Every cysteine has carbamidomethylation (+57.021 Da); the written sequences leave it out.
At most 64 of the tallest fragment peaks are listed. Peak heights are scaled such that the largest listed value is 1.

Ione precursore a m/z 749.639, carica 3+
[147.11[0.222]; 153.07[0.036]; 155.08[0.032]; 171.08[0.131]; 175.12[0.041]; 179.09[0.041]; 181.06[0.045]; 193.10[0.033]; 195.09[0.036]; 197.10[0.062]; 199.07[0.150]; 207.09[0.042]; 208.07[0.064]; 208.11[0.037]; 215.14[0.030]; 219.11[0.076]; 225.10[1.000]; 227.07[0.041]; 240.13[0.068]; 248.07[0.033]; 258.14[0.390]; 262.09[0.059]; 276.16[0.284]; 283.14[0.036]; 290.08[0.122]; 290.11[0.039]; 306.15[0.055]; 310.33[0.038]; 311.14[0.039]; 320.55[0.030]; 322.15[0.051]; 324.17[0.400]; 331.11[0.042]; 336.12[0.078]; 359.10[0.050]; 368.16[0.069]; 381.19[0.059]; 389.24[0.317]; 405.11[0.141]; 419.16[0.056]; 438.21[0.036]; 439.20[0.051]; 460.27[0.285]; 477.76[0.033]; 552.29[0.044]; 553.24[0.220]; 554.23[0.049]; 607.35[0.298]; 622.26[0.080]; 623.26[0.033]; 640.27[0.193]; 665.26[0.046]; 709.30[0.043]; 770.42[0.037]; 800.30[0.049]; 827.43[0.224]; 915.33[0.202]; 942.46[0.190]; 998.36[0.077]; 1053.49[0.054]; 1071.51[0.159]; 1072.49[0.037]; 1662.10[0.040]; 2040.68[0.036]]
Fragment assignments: 147.11 = y1 +K; 276.16 = y2 +E; 389.24 = y3 +L; 460.27 = y4 +A; 607.35 = y5 +F; 827.43 = y7 +GY; 942.46 = y8 +D; 1071.51 = y9 +E; 225.10 = b2 +SH; 324.17 = b3 +V; 381.19 = b4 +G; 438.21 = b5 +G; 553.24 = b6 +D; 640.27 = b7 +S; 800.30 = b8 +C; 915.33 = b9 +D; 258.14 = y2-H2O; 1053.49 = y9-H2O; 207.09 = b2-H2O; 306.15 = b3-H2O; 622.26 = b7-H2O; 998.36 = b10-H2O; 197.10 = a2; 219.11 = int FA; 248.07 = int SC; 262.09 = int TC; 283.14 = int YF-CO; 290.08 = int CE; 311.14 = int YF; 336.12 = int DGY; 368.16 = int GYF; 405.11 = int CED; 439.20 = int GYFA
Shortlist:
1) SHVGGDSCDTCEDGYFALEK (confident, 99%)
Modifications: only the fixed ones
Calculated monoisotopic mass: 2245.8892 Da
Intensity explained: 79%
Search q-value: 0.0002
Protein: Laminin subunit alpha-3 (LAMA3, Q16787)
Position in protein: 656-675
Order not shown by the fragments: S1-H2, T10-C11, G14-Y15

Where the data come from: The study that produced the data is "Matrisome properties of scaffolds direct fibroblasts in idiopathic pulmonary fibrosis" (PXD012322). Sample species: Homo sapiens. Recorded for this sample: clinical group: healthy. Enzyme: trypsin. Instrument and fragmentation method: Q Exactive, HCD.